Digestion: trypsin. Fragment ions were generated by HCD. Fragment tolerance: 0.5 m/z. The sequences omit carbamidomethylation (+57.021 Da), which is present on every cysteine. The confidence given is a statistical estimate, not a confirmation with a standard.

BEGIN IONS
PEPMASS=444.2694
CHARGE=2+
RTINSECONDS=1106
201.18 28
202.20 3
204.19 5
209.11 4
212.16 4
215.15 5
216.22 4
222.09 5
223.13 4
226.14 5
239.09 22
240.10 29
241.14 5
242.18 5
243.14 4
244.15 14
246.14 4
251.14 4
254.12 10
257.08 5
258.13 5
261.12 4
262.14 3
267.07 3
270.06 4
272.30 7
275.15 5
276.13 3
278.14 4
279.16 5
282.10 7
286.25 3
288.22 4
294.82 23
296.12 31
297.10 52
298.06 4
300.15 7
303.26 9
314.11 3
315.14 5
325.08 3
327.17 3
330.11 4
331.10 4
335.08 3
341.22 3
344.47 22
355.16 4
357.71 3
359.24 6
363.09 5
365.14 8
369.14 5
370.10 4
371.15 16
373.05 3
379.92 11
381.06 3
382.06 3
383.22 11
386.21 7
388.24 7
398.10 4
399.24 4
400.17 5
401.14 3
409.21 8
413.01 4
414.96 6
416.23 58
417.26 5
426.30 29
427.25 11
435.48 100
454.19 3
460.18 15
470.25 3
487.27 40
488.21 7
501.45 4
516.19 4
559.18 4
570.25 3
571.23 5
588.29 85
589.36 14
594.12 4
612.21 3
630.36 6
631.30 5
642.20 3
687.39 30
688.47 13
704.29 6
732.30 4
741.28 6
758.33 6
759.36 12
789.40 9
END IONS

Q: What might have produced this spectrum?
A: EAVTAIRK (secure)

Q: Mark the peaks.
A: p-H2O^2+ (435.48), y5 (588.29), y3 (416.23), y4 (487.27), y6 (687.39), b2 (201.18), y5^2+ (294.82), y6^2+ (344.47), y5 isotope (589.36), y4^2+ (244.15), y6 isotope (688.47), b4-H2O (383.22), y7^2+ (379.92), y2 (303.26), y4 isotope (488.21), b3-H2O (282.10), b3 (300.15), y3 isotope (417.26), b5-H2O (454.19)

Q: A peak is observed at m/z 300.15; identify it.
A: m/z 300.15 = b3; the first 3 residues (EAV), charge 1+.

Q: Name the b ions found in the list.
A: b2 and b3.